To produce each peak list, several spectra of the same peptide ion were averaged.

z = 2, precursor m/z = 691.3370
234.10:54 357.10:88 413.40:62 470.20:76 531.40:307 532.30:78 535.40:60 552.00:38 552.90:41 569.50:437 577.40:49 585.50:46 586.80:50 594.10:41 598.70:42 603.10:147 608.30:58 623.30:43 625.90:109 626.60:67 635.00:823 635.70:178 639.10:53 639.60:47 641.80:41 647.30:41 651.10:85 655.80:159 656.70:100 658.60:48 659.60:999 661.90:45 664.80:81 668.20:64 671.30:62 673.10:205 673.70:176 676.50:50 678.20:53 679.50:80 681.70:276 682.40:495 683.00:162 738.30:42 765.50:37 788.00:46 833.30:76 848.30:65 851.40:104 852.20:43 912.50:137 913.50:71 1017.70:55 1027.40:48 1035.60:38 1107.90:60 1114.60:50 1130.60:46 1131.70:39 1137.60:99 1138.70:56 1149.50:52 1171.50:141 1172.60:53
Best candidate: LPGSDM(ox)SFPSISK
P(correct): 0.99
Competing matches: none close
Formula: C60H96N14O21S | Intensity explained: 37% | Protein match: DNA polymerase epsilon catalytic subunit A (pol2, P87154) | Species: Schizosaccharomyces pombe
Fragment assignments: 234.10 (y2), 470.20 (b5), 531.40 (y5), 532.30 (y5 13C), 625.90 (y12-H2O²⁺), 635.00 (y12²⁺), 682.40 (p-H2O²⁺), 765.50 (y7), 833.30 (b8-H2O), 851.40 (b8), 912.50 (y8), 913.50 (y8 13C), 1027.40 (y9), 1035.60 (b10), 1114.60 (y10), 1130.60 (b11-H2O), 1131.70 (b11-H2O 13C), 1171.50 (y11), 1172.60 (y11 13C)

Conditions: The sample was obtained from Schizosaccharomyces pombe. Peptide fragmentation: CID. Low-resolution MS/MS; allow 0.5 m/z on fragment masses.